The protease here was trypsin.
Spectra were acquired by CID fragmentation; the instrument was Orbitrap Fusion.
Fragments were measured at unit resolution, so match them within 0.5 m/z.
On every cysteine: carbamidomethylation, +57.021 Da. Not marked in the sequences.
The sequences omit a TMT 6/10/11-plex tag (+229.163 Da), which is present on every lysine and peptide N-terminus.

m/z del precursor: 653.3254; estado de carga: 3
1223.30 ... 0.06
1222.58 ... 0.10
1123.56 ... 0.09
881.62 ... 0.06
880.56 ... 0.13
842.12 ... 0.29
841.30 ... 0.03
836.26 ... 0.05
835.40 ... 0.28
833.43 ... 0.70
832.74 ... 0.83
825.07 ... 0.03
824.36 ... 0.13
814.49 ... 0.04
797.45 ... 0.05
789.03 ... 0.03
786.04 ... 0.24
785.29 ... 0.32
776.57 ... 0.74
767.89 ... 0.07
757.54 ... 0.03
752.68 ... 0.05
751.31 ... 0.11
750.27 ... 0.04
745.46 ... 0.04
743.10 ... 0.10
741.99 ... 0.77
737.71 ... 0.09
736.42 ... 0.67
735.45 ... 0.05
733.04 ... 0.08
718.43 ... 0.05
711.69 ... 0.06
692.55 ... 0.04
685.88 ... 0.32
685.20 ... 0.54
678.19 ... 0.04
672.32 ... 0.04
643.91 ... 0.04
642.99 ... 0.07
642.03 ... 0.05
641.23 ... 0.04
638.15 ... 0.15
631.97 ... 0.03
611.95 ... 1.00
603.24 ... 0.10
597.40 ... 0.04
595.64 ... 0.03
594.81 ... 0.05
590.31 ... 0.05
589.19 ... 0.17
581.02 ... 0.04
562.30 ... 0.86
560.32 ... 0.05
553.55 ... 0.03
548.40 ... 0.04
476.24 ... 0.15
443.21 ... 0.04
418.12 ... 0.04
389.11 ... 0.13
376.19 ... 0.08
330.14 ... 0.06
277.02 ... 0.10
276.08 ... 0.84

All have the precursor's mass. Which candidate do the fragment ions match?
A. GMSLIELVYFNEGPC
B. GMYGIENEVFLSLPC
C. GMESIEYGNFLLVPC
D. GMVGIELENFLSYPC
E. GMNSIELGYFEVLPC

GMYGIENEVFLSLPC, choice B.

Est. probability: 0.99
Ions assigned: y2 = 276.08 | y3 = 389.11 | y4 = 476.24 | y5 = 589.19 | y6 = 736.42 | y7 = 835.40 | b2 = 418.12 | b4 = 638.15 | b5 = 751.31 | b6 = 880.56 | b8 = 1123.56 | b8(2+) = 562.30 | b9 = 1222.58 | b9(2+) = 611.95 | b10(2+) = 685.20 | b11(2+) = 741.99 | b12(2+) = 785.29 | b13(2+) = 842.12 | b11-18(2+) = 733.04 | b12-18(2+) = 776.57 | b9-18(2+) or b9-17(2+) = 603.24 | y5 M+1 = 590.31 | y7 M+1 = 836.26